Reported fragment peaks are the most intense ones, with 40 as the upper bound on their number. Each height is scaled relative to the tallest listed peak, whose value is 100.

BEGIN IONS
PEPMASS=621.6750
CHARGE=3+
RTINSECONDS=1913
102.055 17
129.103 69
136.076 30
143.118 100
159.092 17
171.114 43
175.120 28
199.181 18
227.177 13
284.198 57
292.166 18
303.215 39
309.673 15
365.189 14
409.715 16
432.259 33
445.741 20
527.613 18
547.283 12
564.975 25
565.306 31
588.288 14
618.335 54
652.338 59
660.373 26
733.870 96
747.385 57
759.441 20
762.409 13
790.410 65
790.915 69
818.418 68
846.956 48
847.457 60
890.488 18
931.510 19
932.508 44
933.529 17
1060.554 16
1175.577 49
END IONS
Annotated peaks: 175.120 -> y(1) +R | 618.335 -> y(6) | 309.673 -> y(6)++ | 747.385 -> y(7) +E | 818.418 -> y(8) +A | 409.715 -> y(8)++ | 931.510 -> y(9) +I | 932.508 -> b(8) | 365.189 -> y(7)-H2O++ | 102.055 -> imm E
Peptide call: NLGEALRRIAEGAAMIR with a sodium ion in place of a proton (+21.982 Da); the site is not settled
Probability: 40%
Not ruled out: none close

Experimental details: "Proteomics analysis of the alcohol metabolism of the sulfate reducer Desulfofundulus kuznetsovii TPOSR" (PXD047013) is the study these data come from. The analysed material came from Desulfofundulus sp. TPOSR. Conditions of this sample: strain: TPOSR (DSM 110707); genome: GCF_011393055.1; material: cells; treatment: lactate (20 mM) as electron donor; time: mid-exponential phase. The peptides come from proteins digested with trypsin. Instrument: Orbitrap Exploris 480, HCD.